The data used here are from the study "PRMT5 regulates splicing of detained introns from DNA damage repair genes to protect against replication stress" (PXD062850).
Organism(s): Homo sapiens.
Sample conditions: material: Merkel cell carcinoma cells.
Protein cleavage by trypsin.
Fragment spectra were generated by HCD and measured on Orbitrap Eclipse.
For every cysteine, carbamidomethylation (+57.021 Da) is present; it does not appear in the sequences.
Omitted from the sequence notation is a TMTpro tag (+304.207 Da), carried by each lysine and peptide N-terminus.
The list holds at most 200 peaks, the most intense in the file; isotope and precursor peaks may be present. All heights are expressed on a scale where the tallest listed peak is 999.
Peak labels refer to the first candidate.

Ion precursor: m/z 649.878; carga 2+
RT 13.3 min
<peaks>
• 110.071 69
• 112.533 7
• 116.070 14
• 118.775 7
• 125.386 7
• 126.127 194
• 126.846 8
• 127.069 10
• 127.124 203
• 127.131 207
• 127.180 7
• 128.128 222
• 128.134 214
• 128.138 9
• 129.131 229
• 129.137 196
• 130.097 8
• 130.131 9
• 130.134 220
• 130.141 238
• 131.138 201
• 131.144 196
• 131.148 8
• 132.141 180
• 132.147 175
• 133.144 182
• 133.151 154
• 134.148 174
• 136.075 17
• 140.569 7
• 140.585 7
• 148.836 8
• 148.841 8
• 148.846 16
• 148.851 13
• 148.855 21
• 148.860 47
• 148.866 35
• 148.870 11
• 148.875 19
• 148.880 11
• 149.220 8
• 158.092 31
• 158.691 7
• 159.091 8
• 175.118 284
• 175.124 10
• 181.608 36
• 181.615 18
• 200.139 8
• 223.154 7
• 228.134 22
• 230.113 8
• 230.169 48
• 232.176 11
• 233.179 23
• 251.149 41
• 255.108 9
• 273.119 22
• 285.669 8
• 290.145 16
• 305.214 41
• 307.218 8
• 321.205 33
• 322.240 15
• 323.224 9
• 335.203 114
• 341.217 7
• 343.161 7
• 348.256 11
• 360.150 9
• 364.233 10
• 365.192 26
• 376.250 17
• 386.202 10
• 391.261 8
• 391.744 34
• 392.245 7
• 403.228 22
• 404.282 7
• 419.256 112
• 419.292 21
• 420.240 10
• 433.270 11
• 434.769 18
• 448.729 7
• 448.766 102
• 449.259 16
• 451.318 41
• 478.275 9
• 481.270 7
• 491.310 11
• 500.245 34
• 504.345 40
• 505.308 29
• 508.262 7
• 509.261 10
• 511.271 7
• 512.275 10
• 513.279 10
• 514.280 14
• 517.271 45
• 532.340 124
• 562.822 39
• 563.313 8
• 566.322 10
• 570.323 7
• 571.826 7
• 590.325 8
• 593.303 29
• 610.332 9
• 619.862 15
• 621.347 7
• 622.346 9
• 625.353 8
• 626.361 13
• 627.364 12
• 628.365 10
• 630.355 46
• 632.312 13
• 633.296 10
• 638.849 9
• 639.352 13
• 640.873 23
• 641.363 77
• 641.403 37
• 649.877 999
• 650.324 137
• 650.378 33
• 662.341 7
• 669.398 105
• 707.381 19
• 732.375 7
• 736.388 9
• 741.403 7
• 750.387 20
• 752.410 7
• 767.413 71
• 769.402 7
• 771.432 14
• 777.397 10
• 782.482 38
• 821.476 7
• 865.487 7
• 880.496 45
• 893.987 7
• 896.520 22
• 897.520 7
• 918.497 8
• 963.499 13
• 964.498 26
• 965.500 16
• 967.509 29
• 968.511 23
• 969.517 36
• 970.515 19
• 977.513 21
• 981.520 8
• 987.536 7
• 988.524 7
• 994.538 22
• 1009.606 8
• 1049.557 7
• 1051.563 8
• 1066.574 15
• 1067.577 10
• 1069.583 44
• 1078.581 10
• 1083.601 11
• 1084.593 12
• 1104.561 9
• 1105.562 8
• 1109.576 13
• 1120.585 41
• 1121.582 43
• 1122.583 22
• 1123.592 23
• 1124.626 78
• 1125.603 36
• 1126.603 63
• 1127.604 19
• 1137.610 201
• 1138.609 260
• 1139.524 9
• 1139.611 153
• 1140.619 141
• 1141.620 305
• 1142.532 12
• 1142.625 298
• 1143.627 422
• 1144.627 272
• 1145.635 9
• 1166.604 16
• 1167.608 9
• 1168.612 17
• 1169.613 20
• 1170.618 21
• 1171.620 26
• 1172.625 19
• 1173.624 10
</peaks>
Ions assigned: 175.118 y1; 290.145 y2; 403.228 y3; 517.271 y4; 630.355 y5; 767.413 y6; 880.496 y7; 419.256 b1; 532.340 b2; 669.398 b3; 782.482 b4; 391.744 b4^2+; 896.520 b5; 448.766 b5^2+; 1009.606 b6; 505.308 b6^2+; 1124.626 b7; 562.822 b7^2+; 158.092 y1-NH3; 273.119 y2-NH3; 386.202 y3-NH3; 500.245 y4-NH3; 750.387 y6-NH3; 391.261 a1; 504.345 a2; 641.403 a3; 640.873 parent-H2O^2+; 641.363 parent-NH3^2+; 649.877 parent^2+; 341.217 internal LNL; 343.161 internal NLD; 364.233 internal IHL; 365.192 internal HLN; 478.275 internal IHLN; 110.071 Imm-H; 305.214 whole tag; 126.127 reporter; 127.124 reporter; 127.131 reporter; 128.128 reporter; 128.134 reporter; 128.138 reporter; 129.131 reporter; 129.137 reporter; 130.131 reporter; 130.134 reporter; 130.141 reporter; 131.138 reporter; 131.144 reporter; 131.148 reporter; 132.141 reporter; 132.147 reporter; 133.144 reporter; 133.151 reporter; 134.148 reporter; 392.245 b4^2+ iso1; 650.378 parent^2+ iso1; 897.520 b5 iso1
Best match: NIHLNLDR (99%)
Modified residues: only the fixed ones; Elemental formula: C50[13C]7H96N16[15N]2O16; Intensity explained: 58%